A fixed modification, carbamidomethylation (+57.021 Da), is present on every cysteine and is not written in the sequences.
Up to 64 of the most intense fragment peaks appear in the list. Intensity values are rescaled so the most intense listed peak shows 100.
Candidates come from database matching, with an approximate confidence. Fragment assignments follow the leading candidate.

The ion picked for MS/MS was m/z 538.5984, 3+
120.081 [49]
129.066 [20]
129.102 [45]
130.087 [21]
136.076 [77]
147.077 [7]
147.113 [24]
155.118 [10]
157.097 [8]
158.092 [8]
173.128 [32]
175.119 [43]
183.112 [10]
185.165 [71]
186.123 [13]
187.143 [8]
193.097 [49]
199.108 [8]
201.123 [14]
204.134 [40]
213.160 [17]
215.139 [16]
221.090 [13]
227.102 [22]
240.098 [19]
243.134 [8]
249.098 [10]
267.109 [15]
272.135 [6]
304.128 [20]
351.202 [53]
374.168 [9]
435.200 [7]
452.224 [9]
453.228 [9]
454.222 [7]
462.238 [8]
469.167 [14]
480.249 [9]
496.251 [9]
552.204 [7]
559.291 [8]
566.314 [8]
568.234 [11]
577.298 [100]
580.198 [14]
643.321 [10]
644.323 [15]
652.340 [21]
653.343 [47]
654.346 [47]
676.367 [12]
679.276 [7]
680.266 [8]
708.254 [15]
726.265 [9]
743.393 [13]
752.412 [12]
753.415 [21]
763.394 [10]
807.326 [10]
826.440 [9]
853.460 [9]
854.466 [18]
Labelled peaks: 147.113 = y1 +K | 204.134 = y2 +G | 351.202 = y3 +F | 480.249 = y4 +E | 577.298 = y5 +P | 676.367 = y6 +V | 213.160 = b2 +VL | 129.102 = y1-18 | 130.087 = y1-17 | 186.123 = y2-18 | 462.238 = y4-18 | 559.291 = y5-18 | 185.165 = a2 | 374.168 = internal-PEF | 469.167 = internal-SDEH | 120.081 = imm(F)
Possible peptides: {"VLEQSDEHVPEFGK": "99%"}
PTMs: none
Molecular formula: C71H108N18O25
Theoretical neutral mass: 1612.7733 Da
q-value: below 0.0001
Source protein: PhoH-like protein (PMI0446, B4EV27)
Taxon: Proteus mirabilis

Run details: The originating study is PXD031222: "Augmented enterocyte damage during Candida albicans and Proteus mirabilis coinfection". The study covers Candida albicans and Proteus mirabilis HI4320. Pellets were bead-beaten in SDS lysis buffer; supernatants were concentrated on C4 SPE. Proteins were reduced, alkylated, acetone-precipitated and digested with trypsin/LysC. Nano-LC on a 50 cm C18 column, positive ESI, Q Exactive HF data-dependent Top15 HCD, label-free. Sample details: strain: HI4320; medium: KBM cell culture medium; treatment: none (unconditioned medium); time: 5 h. Enzymatic digestion was performed using trypsin. Measured on Q Exactive HF.